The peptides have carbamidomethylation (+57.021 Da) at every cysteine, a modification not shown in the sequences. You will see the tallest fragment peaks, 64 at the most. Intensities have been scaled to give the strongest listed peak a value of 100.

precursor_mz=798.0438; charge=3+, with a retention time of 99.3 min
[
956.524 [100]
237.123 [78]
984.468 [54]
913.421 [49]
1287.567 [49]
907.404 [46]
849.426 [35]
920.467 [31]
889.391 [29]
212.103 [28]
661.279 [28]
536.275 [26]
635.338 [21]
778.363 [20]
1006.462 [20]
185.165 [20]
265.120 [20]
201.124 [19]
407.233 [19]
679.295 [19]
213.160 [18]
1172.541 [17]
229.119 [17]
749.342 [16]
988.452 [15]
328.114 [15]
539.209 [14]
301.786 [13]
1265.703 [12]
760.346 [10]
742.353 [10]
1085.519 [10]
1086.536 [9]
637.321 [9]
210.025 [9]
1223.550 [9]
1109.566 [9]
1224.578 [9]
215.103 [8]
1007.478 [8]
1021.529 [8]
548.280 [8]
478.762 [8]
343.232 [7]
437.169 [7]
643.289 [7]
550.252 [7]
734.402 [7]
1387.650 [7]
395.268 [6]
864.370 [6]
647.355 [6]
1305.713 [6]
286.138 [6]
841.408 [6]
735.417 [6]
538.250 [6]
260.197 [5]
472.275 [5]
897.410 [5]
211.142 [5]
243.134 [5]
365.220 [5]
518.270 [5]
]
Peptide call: TYGDLEVEVVDSTADYVEM[+15.9949]LK
Estimated probability: 99%
Not ruled out: nothing close
PTMs: oxidation on M19
Monoisotopic mass: 2391.1039 Da
Mass error: +2.4 ppm
Source protein: Phosphoglucomutase (SMACR_04221, A0A8S8ZTC5)
Position in protein: 171-191
Species: Sordaria macrospora
Observed mass: 2391.110 Da
Residues the ladder does not order: T1-Y2, G3-D4, D15-Y16, L20-K21
Assigned peaks: 201.124 is internal DL-28, 215.103 is internal VD, 229.119 is internal DL, 237.123 is a2, 243.134 is internal LE, 260.197 is y2, 265.120 is b2, 286.138 is internal GDL, 343.232 is y3-64, 407.233 is y3, 437.169 is b4, 472.275 is y4-64, 518.270 is y4-18, 536.275 is y4, 550.252 is b5, 635.338 is y5, 661.279 is b6-18, 679.295 is b6, 760.346 is b7-18, 778.363 is b7, 889.391 is b8-18, 907.404 is b8, 913.421 is y7, 920.467 is y8-64, 984.468 is y8, 988.452 is b9-18, 1006.462 is b9, 1085.519 is y9, 1172.541 is y10, 1287.567 is y11

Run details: This one is from Sordaria macrospora. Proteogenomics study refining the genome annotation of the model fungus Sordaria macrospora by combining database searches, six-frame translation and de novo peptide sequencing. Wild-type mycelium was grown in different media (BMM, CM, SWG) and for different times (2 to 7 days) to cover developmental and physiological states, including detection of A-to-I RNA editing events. Recorded for this sample: strain: R19027 (wild type); genotype: wild type; genome: PRJNA391581; material: mycelium; time: 7 days; medium: BMM liquid medium; method: trypsin digestion, pH 8. Proteins were subjected to digestion with trypsin.